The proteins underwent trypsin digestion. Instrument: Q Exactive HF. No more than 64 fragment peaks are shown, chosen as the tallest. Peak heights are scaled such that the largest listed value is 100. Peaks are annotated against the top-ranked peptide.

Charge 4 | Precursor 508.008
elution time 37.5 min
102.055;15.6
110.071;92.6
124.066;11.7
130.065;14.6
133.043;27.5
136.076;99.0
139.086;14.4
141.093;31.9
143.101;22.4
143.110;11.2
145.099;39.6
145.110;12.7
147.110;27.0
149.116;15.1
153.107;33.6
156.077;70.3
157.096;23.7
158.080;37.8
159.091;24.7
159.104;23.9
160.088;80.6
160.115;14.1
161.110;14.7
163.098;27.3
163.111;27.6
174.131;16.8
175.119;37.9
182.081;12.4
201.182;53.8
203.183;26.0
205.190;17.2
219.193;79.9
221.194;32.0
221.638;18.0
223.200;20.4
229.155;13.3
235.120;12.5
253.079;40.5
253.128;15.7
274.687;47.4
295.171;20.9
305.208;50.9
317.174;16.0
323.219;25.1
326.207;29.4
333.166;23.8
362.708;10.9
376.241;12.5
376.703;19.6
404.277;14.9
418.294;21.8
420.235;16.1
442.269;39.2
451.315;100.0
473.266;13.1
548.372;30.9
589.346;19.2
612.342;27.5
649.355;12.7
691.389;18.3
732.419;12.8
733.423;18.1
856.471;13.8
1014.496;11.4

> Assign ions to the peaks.
451.315 y1 +K[iTRAQ8plex]; 548.372 y2 +P; 274.687 y2 2+; 442.269 b1 +[iTRAQ8plex]-H; 221.638 b1 2+; 295.171 b2 2+ +F; 376.703 b3 2+ +Y; 1014.496 b5 +FD; 110.071 imm H; 133.043 imm C(cam); 136.076 imm Y; 305.208 cleaved tag

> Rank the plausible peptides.
[iTRAQ8plex]-HFYFDYSC[Carbamidomethyl]GPK[iTRAQ8plex]
Est. probability: 0.99

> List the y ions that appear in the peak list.
y1 and y2.

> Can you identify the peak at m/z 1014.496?
m/z 1014.496 corresponds to b5, i.e. the first 5 residues (HFYFD), charge 1+.

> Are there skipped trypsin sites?
None were missed.

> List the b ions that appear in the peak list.
b1, b2, b3 and b5.